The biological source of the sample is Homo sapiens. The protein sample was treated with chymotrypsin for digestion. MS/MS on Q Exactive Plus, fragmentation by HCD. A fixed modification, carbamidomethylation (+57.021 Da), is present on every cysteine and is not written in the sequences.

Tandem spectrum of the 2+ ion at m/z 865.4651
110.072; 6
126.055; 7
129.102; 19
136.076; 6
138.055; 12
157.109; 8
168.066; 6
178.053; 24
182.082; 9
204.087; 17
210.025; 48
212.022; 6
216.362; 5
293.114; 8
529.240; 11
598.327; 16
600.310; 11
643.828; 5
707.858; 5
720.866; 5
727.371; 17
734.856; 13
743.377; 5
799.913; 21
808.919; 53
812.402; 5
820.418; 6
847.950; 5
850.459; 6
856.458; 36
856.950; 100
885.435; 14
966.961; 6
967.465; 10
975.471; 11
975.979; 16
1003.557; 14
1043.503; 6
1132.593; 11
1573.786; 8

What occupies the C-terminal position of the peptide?
It is leucine or isoleucine (L/I).

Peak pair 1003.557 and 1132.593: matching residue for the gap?
The interval measures 129.036 and matches glutamate (E), residue mass 129.043.

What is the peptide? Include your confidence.
1. RAQLEEASSARSQALL (firm)

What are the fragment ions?
b5+	598.327
b11++	600.310
b12++	643.828
b13++	707.858
b6+	727.371
b14-NH3++	734.856
b14++	743.377
b15++	799.913
prec-H2O++	856.458
prec-NH3++	856.950
b8+	885.435
y10+	1003.557
b10+	1043.503
y11+	1132.593

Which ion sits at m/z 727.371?
The ion b6+ accounts for m/z 727.371: the first 6 residues (RAQLEE), charge 1+.

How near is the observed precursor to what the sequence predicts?
m/z calculated: 865.4632. Resulting error: +2.2 ppm.